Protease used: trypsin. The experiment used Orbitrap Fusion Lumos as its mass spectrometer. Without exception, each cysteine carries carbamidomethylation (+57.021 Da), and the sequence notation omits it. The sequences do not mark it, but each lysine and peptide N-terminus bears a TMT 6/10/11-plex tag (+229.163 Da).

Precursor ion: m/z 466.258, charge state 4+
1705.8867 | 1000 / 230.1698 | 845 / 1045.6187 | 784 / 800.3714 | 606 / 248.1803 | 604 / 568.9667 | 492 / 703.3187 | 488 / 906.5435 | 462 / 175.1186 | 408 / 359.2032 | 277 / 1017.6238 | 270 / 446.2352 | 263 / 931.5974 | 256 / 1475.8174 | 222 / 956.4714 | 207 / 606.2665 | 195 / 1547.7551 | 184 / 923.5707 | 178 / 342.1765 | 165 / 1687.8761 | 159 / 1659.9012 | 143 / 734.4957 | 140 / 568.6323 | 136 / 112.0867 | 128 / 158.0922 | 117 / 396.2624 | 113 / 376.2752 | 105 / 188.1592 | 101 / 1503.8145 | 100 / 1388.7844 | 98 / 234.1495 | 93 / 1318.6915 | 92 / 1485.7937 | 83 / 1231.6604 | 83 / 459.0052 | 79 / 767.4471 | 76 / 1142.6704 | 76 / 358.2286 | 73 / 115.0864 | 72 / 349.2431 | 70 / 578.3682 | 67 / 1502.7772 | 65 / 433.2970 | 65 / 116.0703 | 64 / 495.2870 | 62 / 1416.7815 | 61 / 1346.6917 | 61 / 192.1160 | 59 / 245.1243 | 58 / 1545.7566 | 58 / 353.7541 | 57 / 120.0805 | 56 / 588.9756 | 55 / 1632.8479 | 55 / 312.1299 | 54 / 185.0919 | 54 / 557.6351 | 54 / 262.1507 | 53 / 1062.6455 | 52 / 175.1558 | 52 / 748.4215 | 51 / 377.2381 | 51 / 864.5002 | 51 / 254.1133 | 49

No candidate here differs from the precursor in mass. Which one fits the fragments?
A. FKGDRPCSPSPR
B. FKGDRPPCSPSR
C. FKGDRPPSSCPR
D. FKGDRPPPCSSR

B.

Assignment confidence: high
Peak annotations: 175.1186 -> y1 | 262.1507 -> y2 | 359.2032 -> y3 | 446.2352 -> y4 | 606.2665 -> y5 | 703.3187 -> y6 | 800.3714 -> y7 | 956.4714 -> y8 | 377.2381 -> b1 | 734.4957 -> b2 | 396.2624 -> b3^2 | 906.5435 -> b4 | 1062.6455 -> b5 | 1416.7815 -> b8 | 1503.8145 -> b9 | 158.0922 -> y1-17 | 245.1243 -> y2-17 | 342.1765 -> y3-17 | 1045.6187 -> b5-17 | 1142.6704 -> b6-17 | 349.2431 -> a1 | 1388.7844 -> a8 | 1475.8174 -> a9 | 185.0919 -> internal SP | 112.0867 -> imm. R-17 | 120.0805 -> imm. F | 230.1698 -> cleaved tag